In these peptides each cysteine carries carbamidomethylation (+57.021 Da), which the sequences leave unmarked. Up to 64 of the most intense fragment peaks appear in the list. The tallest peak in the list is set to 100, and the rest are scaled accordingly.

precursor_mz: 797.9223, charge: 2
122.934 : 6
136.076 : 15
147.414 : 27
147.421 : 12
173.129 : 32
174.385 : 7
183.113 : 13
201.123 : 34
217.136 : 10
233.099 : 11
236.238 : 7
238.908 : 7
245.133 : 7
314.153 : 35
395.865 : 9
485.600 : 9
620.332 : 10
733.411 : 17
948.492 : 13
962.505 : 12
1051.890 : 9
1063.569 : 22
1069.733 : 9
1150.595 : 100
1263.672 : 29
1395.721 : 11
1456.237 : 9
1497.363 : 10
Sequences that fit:
1) VTMISTTQLDALSSK | 99%
Modified residues: none
Formula: C67H119N17O25S
Theoretical neutral mass: 1593.8284 Da
Error: +1.0 ppm
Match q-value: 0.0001
Neutral mass: 1593.830 Da
Order not shown by the fragments: V1-T2, T7-Q8, D10-K15
Peak identities: a2 = 173.129; b2-H2O = 183.113; b2 = 201.123; internal-MI-CO = 217.136; internal-MI = 245.133; b3-H2O = 314.153; y6 = 620.332; y7 = 733.411; y9 = 962.505; y10 = 1063.569; y11 = 1150.595; y12 = 1263.672

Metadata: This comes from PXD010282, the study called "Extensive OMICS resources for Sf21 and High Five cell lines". The study covers Spodoptera frugiperda and Trichoplusia ni. Sample details: strain: High Five; material: cells; extract: tryptic peptides, high pH reversed-phase prefractionated; method: MaxQuant Andromeda peak list, HCD FTMS. Digestion enzyme: trypsin. Fragments with a clear isotope pattern were recalculated as singly charged ions.